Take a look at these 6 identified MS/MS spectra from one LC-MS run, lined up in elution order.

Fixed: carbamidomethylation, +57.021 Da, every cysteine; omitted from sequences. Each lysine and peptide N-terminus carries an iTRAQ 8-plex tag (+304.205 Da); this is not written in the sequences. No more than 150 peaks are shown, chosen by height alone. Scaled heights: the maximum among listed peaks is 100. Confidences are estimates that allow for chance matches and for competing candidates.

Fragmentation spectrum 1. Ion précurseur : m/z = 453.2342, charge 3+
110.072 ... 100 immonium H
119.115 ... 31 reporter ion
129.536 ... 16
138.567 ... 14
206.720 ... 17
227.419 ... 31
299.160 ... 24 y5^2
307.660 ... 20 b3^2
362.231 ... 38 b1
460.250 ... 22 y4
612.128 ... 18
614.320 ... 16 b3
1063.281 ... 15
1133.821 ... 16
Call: GHDFHEGVR
Est. probability: 98%
Modifications: only the fixed ones
Backbone bonds with an ion: 4 of 8
Taxon: Capra hircus

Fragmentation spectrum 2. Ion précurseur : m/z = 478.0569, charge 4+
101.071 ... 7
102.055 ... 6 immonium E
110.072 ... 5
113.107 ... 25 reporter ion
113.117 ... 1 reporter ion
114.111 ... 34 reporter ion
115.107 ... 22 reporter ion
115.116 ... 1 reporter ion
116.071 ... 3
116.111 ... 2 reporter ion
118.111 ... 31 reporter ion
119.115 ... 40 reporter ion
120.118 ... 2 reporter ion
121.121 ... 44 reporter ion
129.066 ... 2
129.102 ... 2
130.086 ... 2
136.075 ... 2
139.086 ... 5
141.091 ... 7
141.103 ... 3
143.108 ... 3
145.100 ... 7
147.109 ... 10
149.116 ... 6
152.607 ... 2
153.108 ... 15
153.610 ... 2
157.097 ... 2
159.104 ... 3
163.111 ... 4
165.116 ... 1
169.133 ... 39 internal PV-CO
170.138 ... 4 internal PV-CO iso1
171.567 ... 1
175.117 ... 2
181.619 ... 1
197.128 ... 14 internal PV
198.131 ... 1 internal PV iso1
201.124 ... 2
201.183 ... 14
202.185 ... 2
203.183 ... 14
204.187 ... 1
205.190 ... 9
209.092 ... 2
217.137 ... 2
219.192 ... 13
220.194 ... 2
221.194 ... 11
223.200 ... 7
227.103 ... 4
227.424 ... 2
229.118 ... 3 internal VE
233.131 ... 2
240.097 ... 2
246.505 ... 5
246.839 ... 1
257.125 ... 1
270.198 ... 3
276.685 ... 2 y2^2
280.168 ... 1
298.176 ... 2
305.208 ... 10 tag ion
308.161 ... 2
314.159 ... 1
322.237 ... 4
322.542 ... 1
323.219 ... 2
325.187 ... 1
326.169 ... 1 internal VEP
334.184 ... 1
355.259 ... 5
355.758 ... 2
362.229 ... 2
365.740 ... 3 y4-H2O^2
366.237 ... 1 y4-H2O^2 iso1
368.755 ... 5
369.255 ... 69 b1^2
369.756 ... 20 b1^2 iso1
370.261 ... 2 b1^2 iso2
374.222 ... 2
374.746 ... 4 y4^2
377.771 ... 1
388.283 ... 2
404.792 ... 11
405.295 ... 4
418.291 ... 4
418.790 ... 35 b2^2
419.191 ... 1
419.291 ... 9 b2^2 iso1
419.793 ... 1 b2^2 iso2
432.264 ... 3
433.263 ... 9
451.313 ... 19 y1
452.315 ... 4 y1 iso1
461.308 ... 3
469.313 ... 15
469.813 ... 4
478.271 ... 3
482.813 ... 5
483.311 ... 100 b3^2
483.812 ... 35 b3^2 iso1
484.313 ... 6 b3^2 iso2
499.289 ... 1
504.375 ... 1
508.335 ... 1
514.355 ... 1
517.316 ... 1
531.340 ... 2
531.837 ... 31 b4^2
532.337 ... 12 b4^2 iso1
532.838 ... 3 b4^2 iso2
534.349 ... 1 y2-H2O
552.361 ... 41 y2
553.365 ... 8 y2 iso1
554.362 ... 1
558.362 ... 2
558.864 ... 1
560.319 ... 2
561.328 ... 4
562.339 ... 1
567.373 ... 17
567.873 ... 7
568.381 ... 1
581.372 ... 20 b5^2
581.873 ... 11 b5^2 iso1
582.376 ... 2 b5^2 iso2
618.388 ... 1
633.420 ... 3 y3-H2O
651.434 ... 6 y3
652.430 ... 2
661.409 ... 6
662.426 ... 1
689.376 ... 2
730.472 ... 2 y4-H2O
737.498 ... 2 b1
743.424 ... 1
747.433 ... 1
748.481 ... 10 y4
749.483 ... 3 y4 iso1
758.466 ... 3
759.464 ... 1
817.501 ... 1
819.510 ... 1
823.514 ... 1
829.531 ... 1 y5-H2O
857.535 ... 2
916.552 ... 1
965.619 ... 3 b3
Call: KVEPVPVTK
Est. probability: 99%
Modifications: only the fixed ones
Backbone bonds with an ion: 8 of 8

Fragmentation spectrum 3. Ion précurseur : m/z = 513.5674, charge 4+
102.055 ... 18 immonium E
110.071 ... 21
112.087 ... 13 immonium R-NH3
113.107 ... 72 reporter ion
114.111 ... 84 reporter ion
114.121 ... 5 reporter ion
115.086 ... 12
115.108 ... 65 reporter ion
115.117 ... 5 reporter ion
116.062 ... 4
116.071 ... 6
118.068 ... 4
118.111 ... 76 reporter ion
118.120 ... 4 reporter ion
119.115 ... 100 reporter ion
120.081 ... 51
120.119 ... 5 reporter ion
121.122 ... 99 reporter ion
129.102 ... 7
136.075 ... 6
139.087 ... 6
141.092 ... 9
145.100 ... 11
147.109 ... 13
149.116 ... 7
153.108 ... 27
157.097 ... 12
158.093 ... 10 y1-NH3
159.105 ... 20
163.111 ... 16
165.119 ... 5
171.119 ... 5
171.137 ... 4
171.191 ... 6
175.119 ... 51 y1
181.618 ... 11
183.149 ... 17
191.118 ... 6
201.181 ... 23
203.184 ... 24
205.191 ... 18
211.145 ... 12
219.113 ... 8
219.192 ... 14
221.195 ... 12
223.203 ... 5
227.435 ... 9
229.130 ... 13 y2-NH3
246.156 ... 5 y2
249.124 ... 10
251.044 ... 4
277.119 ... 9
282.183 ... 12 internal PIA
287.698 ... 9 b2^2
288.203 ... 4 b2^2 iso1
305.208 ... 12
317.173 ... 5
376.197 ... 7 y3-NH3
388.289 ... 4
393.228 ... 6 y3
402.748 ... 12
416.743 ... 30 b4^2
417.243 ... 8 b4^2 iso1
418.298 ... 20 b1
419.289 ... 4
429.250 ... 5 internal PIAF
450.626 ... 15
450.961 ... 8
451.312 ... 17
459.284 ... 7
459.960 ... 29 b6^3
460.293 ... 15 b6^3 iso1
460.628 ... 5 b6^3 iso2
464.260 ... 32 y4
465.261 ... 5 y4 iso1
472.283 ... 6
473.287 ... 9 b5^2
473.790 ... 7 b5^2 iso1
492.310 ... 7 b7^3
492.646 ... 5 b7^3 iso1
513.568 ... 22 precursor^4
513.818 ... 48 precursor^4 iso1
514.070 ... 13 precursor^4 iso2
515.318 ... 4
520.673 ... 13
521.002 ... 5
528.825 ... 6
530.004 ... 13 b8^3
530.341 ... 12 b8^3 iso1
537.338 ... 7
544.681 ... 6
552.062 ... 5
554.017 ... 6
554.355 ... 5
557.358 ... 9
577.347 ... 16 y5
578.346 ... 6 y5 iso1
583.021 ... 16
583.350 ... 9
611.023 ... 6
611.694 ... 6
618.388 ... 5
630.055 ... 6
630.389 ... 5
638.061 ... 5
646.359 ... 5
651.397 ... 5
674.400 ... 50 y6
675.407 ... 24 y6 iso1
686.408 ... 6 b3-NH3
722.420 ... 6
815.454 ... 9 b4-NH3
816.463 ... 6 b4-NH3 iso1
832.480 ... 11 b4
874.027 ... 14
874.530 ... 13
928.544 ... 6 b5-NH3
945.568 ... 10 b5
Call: LREELKPIAFAR
Est. probability: 99%
Modifications: only the fixed ones
Backbone bonds with an ion: 10 of 11

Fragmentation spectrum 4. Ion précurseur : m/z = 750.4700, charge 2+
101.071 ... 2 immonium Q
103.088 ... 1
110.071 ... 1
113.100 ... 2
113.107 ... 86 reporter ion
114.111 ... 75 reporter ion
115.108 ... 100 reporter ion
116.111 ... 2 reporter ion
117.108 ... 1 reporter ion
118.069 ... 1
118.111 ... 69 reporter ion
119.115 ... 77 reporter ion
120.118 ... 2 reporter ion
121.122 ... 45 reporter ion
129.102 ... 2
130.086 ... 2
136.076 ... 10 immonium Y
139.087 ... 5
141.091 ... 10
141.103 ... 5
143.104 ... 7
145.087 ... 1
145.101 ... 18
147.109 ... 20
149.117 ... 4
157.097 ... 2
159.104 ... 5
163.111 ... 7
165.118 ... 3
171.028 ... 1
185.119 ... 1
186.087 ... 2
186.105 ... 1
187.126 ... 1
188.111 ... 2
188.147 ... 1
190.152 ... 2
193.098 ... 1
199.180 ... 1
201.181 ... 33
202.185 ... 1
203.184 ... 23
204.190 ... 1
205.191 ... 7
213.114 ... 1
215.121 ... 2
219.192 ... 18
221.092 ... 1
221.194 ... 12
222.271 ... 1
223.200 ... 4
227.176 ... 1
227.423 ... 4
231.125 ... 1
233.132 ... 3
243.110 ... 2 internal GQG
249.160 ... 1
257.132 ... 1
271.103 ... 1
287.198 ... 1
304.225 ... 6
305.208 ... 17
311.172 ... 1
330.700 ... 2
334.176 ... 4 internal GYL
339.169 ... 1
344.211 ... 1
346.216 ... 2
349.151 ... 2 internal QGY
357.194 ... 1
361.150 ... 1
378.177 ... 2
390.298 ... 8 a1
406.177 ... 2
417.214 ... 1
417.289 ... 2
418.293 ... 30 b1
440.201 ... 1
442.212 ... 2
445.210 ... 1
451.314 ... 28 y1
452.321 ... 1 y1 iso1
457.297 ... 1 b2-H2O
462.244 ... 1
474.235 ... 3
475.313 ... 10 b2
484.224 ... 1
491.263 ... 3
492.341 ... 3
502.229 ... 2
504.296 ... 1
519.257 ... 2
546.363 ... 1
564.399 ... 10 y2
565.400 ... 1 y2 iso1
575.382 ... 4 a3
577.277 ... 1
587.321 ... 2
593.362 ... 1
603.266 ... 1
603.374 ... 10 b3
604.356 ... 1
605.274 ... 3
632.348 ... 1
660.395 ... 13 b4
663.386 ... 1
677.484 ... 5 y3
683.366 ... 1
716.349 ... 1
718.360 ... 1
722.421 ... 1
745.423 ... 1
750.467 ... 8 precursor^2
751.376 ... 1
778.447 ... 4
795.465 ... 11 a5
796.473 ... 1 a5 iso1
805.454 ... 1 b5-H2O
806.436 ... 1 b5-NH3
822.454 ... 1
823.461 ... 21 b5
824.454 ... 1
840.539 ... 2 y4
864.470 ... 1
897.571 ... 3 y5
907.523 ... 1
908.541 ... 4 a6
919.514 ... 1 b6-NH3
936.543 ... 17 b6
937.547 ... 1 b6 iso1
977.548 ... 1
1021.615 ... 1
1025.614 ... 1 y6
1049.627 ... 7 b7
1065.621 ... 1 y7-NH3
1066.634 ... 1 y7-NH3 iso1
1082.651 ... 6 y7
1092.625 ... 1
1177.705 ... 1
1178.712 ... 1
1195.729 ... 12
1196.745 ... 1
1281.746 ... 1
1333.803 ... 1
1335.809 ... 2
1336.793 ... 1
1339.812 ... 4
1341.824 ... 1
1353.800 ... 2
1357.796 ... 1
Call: IGQGYLIK
Est. probability: 99%
Modifications: only the fixed ones
Backbone bonds with an ion: 7 of 7

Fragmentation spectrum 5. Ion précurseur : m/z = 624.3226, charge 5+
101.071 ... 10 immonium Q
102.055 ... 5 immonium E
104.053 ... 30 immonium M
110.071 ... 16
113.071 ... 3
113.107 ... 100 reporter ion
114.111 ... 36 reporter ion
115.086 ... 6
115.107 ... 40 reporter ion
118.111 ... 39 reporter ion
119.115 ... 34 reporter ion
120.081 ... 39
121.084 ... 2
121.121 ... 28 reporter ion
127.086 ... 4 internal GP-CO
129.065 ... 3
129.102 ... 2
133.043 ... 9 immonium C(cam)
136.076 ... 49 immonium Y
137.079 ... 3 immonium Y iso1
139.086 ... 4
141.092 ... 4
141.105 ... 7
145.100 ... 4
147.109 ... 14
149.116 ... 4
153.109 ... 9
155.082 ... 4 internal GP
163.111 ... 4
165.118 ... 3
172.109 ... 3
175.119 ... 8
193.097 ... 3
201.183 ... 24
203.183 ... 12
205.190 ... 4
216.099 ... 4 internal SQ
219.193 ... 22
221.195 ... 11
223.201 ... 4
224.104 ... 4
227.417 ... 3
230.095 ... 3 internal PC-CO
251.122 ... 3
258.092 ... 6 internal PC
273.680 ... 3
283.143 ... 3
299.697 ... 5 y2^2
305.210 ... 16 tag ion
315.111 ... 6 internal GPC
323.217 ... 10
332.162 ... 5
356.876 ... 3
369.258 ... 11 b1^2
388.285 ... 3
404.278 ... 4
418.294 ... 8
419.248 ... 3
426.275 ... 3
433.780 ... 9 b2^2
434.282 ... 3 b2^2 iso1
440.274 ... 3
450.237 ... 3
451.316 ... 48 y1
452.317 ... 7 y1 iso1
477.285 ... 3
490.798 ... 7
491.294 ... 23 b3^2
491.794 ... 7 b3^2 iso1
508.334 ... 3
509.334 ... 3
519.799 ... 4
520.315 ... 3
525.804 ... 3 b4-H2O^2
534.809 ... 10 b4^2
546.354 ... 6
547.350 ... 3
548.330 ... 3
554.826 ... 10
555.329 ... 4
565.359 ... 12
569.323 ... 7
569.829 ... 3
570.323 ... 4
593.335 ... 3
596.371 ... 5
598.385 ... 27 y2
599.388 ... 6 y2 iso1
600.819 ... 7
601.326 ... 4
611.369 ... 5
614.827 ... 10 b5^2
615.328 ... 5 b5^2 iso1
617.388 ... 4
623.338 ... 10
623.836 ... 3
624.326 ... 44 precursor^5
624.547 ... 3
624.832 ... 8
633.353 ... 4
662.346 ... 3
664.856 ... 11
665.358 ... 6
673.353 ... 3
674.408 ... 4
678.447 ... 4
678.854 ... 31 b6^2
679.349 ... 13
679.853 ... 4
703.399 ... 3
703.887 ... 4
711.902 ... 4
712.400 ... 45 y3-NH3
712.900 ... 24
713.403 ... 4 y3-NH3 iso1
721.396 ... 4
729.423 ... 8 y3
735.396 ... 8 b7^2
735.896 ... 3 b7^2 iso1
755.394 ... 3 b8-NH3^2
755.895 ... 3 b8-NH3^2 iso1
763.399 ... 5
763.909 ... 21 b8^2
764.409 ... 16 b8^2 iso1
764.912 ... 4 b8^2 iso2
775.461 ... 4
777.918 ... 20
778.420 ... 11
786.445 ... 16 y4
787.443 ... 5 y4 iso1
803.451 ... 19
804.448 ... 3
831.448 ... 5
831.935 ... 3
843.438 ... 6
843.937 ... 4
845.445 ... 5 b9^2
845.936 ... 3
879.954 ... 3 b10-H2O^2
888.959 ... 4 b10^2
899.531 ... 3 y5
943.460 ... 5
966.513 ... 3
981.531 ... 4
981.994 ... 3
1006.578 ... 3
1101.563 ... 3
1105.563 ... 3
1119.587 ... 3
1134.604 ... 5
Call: KEDSCQLGYSQGPCLGMFK
Est. probability: 99%
Modifications: only the fixed ones
Backbone bonds with an ion: 15 of 18

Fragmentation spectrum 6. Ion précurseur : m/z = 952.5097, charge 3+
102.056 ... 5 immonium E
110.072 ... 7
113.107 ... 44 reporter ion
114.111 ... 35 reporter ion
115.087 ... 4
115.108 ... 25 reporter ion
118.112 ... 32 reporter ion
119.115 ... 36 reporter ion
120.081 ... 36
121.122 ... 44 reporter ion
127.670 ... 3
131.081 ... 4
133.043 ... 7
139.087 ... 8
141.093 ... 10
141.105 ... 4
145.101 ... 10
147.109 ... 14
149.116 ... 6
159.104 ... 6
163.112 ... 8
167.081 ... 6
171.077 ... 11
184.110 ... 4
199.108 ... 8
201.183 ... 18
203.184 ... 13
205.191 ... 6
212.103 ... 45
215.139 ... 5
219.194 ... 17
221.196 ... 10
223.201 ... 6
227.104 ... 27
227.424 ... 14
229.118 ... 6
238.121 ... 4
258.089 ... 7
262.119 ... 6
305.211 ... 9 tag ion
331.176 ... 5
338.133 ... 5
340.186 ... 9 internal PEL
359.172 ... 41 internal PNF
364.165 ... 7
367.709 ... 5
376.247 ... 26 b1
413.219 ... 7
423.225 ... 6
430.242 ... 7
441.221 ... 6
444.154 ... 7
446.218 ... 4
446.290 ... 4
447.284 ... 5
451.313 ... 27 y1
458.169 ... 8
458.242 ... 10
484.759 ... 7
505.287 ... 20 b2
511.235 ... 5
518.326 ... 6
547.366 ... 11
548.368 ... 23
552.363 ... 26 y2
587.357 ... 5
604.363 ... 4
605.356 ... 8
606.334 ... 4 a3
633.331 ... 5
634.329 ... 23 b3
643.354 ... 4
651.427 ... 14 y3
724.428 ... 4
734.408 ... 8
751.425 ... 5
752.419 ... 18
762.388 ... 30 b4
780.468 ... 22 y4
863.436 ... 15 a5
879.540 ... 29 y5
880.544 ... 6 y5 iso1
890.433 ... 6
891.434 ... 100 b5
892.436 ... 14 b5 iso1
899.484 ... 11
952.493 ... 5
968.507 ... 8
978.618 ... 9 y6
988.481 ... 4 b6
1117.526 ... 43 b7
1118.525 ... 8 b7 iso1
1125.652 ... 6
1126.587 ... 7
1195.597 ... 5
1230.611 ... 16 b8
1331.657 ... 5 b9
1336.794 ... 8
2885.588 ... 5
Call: AEEQEPELTSTPNFVVEVTK
Est. probability: 99%
Modifications: only the fixed ones
Backbone bonds with an ion: 15 of 19

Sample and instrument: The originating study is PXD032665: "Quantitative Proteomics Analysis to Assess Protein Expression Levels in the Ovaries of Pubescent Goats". Material from Capra hircus was analysed. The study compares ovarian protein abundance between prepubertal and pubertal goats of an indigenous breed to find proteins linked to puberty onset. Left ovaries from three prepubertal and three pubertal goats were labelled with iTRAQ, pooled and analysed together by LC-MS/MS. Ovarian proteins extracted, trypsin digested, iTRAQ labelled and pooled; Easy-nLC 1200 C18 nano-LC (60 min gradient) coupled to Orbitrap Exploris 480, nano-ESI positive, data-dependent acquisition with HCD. The sample: strain: Anhui white goat; material: ovary; itraq mix: prepubertal and pubertal ovaries. The proteins were cleaved with trypsin.